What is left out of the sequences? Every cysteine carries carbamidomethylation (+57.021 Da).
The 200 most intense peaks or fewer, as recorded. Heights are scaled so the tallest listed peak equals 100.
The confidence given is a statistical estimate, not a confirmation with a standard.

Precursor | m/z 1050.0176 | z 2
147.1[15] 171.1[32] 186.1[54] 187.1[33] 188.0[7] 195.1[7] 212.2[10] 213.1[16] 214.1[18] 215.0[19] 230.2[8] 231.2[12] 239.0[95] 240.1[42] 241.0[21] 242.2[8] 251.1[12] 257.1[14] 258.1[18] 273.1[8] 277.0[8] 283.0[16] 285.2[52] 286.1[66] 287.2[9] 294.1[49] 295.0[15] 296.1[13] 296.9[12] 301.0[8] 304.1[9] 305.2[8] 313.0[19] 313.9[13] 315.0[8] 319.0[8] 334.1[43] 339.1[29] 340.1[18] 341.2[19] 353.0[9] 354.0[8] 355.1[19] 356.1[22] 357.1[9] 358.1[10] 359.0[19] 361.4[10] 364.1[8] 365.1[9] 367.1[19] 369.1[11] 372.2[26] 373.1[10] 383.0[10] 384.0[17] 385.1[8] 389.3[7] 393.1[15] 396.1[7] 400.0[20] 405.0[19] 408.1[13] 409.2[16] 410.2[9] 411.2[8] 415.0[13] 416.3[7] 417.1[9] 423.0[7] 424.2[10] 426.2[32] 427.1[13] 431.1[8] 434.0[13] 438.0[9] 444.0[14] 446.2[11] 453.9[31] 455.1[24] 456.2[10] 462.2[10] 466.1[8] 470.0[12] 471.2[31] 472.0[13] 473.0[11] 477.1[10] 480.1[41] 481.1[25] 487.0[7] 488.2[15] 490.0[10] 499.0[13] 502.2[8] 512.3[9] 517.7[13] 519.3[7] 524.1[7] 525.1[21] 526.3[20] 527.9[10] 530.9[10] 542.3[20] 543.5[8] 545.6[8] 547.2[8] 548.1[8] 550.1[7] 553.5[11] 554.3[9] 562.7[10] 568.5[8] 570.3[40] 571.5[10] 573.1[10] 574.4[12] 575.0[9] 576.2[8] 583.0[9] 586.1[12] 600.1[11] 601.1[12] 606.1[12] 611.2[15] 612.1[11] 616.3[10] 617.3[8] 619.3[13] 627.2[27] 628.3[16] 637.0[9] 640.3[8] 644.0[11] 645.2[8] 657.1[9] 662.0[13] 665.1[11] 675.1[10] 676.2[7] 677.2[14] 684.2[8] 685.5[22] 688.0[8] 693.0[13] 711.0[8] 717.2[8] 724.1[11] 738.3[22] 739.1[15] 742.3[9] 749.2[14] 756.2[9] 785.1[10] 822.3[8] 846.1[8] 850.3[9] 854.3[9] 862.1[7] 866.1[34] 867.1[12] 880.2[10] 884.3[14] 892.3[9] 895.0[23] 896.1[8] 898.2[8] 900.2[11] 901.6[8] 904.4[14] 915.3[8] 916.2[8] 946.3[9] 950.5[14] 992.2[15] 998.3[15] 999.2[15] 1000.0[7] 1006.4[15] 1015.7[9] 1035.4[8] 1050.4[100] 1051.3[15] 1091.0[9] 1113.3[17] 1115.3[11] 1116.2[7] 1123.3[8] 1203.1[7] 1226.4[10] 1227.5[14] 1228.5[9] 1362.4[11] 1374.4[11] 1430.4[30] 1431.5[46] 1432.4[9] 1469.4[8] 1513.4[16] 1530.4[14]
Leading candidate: ADVANVVGFIDDQQFGEFK, 99%
Chemical formula: C95H139N23O31
Theoretical neutral mass: 2098.0007 Da
Precursor mass error: +9.5 ppm
Intensity explained: 14%
Bonds covered: 12 of 18
Residues whose order the peaks leave open: A1-V3, G8-F9, I10-D11, D12-Q14
Matched peaks: 147.1 [y1] | 258.1 [a3] | 286.1 [b3] | 294.1 [y2] | 339.1 [b4-H2O] | 357.1 [b4] | 423.0 [y3] | 471.2 [b5] | 472.0 [b5 13C] | 480.1 [y4] | 570.3 [b6] | 627.2 [y5] | 738.3 [y6-NH3] | 998.3 [y8] | 1226.4 [y10] | 1430.4 [y12]

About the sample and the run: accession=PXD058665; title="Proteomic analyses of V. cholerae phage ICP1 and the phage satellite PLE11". Species listed for the study: Vibrio cholerae O1 biovar El Tor str. N16961 and Vibrio phage ICP1_2006_E. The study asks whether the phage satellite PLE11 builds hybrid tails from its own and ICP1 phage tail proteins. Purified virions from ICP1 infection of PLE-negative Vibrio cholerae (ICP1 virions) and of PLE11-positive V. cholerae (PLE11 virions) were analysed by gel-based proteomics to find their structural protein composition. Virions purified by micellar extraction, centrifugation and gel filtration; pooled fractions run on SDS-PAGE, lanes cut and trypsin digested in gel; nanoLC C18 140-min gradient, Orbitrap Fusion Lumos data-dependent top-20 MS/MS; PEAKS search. Sample conditions: strain: ICP1_2006_Dha_E deltaCRISPR deltacas2-3; material: purified ICP1 virions; genotype: PLE-negative host; treatment: infection with ICP1_2006_Dha_E deltaCRISPR deltacas2-3 at MOI 2.5. Digestion enzyme: trypsin. The measurements used Orbitrap Fusion Lumos as the mass spectrometer and HCD for fragmentation. The fragment scans are low resolution (about ±0.5 m/z).